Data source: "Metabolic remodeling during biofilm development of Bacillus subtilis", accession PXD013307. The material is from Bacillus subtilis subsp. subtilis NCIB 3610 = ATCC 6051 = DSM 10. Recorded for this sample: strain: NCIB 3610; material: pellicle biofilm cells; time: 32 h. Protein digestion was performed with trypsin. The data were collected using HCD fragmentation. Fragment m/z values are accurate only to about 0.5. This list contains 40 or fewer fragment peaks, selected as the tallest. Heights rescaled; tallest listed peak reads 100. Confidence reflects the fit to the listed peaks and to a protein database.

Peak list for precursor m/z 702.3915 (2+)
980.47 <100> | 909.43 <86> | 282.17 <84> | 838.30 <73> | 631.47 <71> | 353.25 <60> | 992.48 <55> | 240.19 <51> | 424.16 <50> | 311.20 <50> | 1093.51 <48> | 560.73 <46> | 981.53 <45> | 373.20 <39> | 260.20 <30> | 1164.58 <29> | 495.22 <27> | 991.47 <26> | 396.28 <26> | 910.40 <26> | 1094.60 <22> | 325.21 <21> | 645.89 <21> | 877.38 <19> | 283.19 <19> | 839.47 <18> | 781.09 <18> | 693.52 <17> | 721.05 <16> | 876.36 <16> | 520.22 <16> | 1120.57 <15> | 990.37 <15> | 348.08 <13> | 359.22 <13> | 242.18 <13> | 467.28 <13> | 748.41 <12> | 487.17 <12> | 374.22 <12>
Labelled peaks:
980.47,y9
909.43,y8
838.30,y7
631.47,y12^2
240.19,b3
424.16,b5
311.20,b4
1093.51,y10
981.53,y9 13C
373.20,y3
260.20,y2
1164.58,y11
495.22,b6
396.28,a5
910.40,y8 13C
1094.60,y10 13C
839.47,y7 13C
693.52,precursor-H2O^2
520.22,y4
242.18,y2-H2O
467.28,a6
374.22,y3 13C
Call: AAPALAAGC(cam)TFIIK
Reliability: 99%
Not ruled out: none
Modifications: carbamidomethylation on C9
Molecular formula: C64H106N16O17S
Calculated mass: 1402.7643 Da
Error: +3.0 ppm
Share of listed intensity explained: 64%
Bonds covered: 9 of 13
Protein's organism: Bacillus subtilis
Observed mass: 1402.768 Da